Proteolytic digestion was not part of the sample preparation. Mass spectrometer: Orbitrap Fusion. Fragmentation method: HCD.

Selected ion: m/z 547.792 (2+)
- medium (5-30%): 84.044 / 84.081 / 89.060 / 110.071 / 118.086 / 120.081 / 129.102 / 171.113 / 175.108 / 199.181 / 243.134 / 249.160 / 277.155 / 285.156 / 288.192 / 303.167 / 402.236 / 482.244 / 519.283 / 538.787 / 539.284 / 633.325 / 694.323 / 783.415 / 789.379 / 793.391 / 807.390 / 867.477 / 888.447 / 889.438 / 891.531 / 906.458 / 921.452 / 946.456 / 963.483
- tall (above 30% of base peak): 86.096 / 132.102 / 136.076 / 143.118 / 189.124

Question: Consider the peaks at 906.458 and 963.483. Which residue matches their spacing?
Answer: The spacing comes out at 57.025. That corresponds to glycine (G), residue mass 57.021.

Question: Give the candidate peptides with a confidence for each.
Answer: YLLENSSVGL
Est. probability: 0.99
Other candidates: none in contention

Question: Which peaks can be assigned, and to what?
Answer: 84.04 is imm(E-H2O) | 86.10 is imm(L/I) | 132.10 is y1 | 136.08 is imm(Y) | 171.11 is y2-H2O | 189.12 is y2 | 243.13 is internal LE | 249.16 is a2 | 277.16 is b2 | 288.19 is y3 | 519.28 is b4 | 538.79 is prec-H2O²⁺ | 539.28 is prec-H2O²⁺ M+1 | 633.33 is b5 | 789.38 is b7-H2O | 807.39 is b7 | 888.45 is b8-H2O | 889.44 is b8-NH3 | 906.46 is b8 | 946.46 is b9-NH3 | 963.48 is b9

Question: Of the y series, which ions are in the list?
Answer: y1, y2 and y3.

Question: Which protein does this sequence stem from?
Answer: Ryanodine receptor 2 (RYR2, Q92736), residues 2220 to 2229; number of other genes with the same peptide: 1.